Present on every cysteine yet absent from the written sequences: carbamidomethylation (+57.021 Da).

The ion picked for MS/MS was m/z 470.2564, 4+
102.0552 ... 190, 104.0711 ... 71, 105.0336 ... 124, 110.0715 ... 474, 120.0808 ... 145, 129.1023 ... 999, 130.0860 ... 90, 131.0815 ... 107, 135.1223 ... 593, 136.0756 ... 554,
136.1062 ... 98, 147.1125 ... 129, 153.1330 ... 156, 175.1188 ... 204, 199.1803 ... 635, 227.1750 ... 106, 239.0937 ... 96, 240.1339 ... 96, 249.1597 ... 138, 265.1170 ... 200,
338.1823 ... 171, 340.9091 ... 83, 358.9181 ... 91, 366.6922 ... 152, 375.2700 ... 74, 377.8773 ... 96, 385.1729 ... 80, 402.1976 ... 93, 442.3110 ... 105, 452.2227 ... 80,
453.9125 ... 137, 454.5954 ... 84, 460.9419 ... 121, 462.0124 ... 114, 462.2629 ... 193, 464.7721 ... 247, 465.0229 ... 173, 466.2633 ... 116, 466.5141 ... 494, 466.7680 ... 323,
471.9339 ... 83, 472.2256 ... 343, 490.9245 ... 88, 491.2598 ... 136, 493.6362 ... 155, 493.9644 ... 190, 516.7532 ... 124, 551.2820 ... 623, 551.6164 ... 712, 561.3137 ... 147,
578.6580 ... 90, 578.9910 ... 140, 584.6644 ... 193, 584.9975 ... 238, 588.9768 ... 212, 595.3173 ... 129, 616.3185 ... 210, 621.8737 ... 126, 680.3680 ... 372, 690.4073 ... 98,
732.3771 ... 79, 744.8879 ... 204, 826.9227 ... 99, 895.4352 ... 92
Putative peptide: LIYEKAKHYHKEYR, secure
Modifications: none
Elemental formula: C88H132N24O22
Theoretical neutral mass: 1876.9948 Da
Explained intensity: 41%
Source protein: Large ribosomal subunit protein uL30 (RPL7, P18124)
Protein's organism: Homo sapiens
Stretches of unproven order: A6-K7, K11-E12
Assignments: y12+++ isotope at 551.6164 | a2 at 199.1803 | y12+++ at 551.2820 | imm(Y) at 136.0756 | imm(H) at 110.0715 | y10++ at 680.3680 | y13+++ at 588.9768 | y9++ at 616.3185 | y11++ at 744.8879 | y1 at 175.1188 | imm(E) at 102.0552 | y2 at 338.1823 | y5++ at 366.6922 | y10+++ at 453.9125 | y4 at 595.3173 | y7++ at 516.7532 | b2 at 227.1750 | y6 at 895.4352 | y5 at 732.3771

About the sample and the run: The sample originates from Homo sapiens. Proteins were digested with trypsin. Method used for fragmentation: HCD.